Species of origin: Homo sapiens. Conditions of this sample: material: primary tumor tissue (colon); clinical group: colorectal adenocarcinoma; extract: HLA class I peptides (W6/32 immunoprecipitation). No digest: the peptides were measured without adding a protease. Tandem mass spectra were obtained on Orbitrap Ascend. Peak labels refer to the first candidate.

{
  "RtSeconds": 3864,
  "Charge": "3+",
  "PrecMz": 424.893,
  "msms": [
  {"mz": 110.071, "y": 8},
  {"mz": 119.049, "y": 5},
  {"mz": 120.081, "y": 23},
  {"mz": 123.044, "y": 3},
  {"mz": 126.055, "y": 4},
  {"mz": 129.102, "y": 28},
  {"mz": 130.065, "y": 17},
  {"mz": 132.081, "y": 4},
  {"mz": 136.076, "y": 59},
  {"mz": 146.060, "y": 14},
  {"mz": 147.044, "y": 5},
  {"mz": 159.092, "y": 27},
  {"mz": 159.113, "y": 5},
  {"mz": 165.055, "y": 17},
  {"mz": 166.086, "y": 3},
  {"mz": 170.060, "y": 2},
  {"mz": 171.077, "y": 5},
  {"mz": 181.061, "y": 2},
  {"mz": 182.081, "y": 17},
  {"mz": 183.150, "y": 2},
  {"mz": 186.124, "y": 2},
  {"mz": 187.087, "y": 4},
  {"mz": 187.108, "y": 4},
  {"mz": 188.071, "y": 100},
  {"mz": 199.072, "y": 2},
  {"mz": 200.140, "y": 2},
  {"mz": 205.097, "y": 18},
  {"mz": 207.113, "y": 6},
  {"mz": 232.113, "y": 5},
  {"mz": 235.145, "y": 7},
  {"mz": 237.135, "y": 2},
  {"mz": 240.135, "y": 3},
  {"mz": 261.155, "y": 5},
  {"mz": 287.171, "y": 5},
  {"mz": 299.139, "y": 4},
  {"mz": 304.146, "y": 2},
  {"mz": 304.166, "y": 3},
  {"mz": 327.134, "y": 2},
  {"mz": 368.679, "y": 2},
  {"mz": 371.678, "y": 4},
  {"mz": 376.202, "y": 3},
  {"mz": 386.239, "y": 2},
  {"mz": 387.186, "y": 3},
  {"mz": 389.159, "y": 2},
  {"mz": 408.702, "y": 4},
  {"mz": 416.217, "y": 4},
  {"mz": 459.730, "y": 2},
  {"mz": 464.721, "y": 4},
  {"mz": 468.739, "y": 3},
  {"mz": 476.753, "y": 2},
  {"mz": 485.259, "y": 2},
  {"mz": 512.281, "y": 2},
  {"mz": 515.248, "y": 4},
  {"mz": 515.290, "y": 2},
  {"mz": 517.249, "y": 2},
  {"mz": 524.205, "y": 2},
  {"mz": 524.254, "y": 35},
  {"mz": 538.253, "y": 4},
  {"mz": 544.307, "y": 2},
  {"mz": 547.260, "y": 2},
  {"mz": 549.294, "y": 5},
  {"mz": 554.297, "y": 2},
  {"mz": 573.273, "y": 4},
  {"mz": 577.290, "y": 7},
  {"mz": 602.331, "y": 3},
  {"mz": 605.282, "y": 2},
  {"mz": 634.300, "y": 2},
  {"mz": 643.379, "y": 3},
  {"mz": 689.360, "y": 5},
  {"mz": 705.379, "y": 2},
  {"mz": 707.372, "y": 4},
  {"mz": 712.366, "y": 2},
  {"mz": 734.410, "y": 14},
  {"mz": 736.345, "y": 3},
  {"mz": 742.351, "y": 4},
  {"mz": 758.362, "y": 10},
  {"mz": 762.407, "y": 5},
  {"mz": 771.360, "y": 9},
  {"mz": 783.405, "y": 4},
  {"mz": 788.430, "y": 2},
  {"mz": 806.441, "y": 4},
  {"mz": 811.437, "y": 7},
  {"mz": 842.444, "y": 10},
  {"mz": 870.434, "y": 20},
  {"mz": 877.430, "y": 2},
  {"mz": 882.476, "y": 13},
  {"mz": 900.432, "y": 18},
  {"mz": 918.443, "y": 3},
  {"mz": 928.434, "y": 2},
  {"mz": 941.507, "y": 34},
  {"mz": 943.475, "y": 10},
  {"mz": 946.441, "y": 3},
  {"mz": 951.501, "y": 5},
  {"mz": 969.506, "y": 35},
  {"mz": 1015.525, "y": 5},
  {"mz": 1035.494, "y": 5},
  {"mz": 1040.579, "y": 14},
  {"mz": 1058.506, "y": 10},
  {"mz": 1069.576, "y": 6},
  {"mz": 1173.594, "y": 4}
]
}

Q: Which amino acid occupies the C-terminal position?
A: W (tryptophan).

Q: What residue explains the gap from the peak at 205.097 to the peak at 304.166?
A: A difference of 99.069 is observed; it matches valine (V), residue mass 99.068.

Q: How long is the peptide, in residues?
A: 10 residues.

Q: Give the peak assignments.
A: immonium Y = 136.076, immonium W = 159.092, a(2) = 159.113, y(1)-H2O = 187.087, b(2) = 187.108, y(1) = 205.097, b(3)-H2O = 240.135, SAK internal = 287.171, y(2) = 304.166, b(4) = 386.239, SAKE internal = 416.217, b(8)++ = 485.259, KYYV internal = 554.297, b(6) = 643.379, b(7)-H2O = 788.430, b(7) = 806.441, a(8) = 941.507, b(8)-H2O = 951.501, b(8) = 969.506, y(7) = 1015.525, y(9) = 1173.594

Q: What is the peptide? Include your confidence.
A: VSAKEKYYVW
How sure: firm, 99%